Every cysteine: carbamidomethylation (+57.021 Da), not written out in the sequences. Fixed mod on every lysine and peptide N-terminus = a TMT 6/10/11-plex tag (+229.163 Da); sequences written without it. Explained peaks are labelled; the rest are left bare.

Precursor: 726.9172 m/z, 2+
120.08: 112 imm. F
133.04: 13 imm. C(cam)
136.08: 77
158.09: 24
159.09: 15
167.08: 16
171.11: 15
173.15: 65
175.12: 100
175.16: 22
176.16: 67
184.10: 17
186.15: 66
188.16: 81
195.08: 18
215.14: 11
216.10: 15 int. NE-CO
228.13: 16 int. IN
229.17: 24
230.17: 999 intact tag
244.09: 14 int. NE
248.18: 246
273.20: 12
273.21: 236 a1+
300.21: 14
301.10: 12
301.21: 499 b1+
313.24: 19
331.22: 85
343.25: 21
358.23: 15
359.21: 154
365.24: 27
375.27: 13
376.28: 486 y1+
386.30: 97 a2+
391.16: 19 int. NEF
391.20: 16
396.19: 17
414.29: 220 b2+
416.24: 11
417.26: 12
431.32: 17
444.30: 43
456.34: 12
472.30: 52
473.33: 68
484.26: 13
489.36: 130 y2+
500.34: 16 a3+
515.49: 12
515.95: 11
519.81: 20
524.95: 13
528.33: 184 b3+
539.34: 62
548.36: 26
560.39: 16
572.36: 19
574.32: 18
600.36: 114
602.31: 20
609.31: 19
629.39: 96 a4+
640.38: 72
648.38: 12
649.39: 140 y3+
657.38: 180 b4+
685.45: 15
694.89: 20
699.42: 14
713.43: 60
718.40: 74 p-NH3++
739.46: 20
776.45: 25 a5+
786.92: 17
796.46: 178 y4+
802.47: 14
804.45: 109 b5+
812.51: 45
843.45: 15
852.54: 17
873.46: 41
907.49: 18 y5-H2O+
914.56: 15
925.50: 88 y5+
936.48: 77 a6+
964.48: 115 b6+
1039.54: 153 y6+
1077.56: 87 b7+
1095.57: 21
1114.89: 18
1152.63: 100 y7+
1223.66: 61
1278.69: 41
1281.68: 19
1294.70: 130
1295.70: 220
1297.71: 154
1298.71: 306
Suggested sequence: AINEFCLK 99%
PTMs: only the fixed ones
Calculated mass: 1451.8212 Da
From protein: Proton-coupled zinc antiporter SLC30A9, mitochondrial (SLC30A9, Q6PML9)
Order not shown by the fragments: none

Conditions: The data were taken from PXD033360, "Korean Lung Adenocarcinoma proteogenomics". Species of origin: Homo sapiens. Sample conditions: material: lung tissue; clinical group: never-smoker lung adenocarcinoma without EGFR or ALK alteration; extract: tryptic peptides, high-pH reversed-phase fraction, global proteome; fraction: 9. Digestion protease: trypsin. The instrument in this experiment was Q Exactive; ions were fragmented by HCD.